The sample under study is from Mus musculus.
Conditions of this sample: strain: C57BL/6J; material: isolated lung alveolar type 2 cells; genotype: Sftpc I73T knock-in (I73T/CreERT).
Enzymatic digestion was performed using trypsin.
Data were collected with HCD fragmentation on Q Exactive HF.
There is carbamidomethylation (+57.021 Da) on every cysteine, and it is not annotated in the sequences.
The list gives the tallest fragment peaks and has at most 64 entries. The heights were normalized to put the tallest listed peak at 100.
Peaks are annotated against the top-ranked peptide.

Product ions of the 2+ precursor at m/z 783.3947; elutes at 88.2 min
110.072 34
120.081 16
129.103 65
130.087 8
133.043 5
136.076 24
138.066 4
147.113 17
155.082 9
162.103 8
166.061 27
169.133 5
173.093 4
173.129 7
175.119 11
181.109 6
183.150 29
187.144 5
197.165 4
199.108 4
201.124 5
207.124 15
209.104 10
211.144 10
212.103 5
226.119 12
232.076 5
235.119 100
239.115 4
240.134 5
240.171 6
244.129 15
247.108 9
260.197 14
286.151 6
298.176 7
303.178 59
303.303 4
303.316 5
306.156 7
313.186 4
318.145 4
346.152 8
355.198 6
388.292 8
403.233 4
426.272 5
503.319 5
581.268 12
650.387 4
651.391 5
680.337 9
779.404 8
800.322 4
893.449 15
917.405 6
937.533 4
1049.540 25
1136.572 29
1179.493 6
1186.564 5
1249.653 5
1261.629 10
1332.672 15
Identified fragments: 147.113 y1 +K; 260.197 y2 +L; 388.292 y3 +K; 503.319 y4 +D; 650.387 y5 +F; 937.533 y8 +STV; 235.119 b2 +PH; 306.156 b3 +A; 129.103 y1-H2O; 130.087 y1-NH3; 207.124 a2; 110.072 immonium H; 120.081 immonium F; 133.043 immonium C(cam); 136.076 immonium Y
Plausible peptides:
  PHACYSTVFDKLK	99%
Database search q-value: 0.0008; Source protein: Albumin (ALB, P02769); Organism: Bos taurus; Observed mass: 1564.775 Da; Order not shown by the fragments: P1-H2, C4-Y5, S6-V8